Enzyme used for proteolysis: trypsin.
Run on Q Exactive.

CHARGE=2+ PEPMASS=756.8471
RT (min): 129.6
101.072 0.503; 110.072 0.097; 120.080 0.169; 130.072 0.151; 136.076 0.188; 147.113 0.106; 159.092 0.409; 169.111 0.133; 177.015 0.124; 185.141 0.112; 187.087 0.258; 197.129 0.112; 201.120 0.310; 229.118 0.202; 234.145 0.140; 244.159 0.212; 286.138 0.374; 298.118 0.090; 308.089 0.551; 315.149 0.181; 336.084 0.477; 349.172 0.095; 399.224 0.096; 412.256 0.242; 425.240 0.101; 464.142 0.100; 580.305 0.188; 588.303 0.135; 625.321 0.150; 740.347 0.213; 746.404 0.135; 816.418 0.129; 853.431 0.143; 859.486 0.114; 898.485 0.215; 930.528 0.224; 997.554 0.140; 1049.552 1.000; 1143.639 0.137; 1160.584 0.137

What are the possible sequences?
C(mmts)WQPVIDYIDSK, almost certain

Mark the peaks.
101.072,imm(Q)
136.076,imm(Y)
147.113,y1
159.092,imm(W)
197.129,internal PV
229.118,internal ID
234.145,y2
308.089,a2
336.084,b2
349.172,y3
425.240,internal PVID
464.142,b3
580.305,y10-H2O^2+
588.303,internal PVIDY
625.321,y5
740.347,y6
853.431,y7
1049.552,y9
1160.584,y10-NH3